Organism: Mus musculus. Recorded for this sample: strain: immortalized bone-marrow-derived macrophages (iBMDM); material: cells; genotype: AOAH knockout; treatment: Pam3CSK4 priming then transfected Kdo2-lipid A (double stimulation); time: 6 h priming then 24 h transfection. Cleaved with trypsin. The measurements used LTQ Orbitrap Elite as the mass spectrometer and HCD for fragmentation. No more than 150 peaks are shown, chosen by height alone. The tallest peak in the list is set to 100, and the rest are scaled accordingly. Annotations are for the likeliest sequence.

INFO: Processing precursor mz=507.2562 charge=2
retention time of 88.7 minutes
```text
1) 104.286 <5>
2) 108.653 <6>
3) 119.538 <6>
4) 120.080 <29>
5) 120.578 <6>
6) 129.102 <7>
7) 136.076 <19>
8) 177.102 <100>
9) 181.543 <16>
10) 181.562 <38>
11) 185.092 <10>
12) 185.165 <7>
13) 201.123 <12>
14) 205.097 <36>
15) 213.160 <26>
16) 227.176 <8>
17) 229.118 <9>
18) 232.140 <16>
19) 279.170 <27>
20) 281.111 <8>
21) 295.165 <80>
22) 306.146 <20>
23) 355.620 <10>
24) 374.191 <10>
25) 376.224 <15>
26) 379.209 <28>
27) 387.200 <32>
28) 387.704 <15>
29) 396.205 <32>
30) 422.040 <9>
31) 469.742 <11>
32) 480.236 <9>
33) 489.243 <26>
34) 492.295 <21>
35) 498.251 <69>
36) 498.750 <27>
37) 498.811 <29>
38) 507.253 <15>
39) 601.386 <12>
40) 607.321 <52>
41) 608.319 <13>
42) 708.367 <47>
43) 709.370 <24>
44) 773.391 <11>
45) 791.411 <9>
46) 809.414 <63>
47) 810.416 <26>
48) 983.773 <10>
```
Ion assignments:
* 232.140 = y2
* 379.209 = y3
* 492.295 = y4
* 607.321 = y5
* 708.367 = y6
* 809.414 = y7
* 205.097 = b2
* 306.146 = b3
* 791.411 = y7-H2O
* 396.205 = y7-H2O²⁺
* 469.742 = y8-H2O²⁺
* 177.102 = a2
* 498.251 = p-H2O²⁺
* 507.253 = p²⁺
* 201.123 = internal DL-CO
* 229.118 = internal DL
* 120.080 = immonium F
* 498.750 = p-H2O²⁺ iso1
* 608.319 = y5 iso1
* 709.370 = y6 iso1
* 810.416 = y7 iso1
Assignment: GFTTDLFGR
Match confidence: 99%
Alternatives: none found
Chemical formula: C46H68N12O14 | Mass error: +0.1 ppm | Bond coverage: 6 of 8 | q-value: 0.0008 | Source protein: Heterogeneous nuclear ribonucleoprotein F (Hnrnpf, Q9Z2X1) | Position in protein: 254-262 | Taxon: Mus musculus | Observed mass: 1012.498 Da | Stretches of unproven order: G1-F2, G8-R9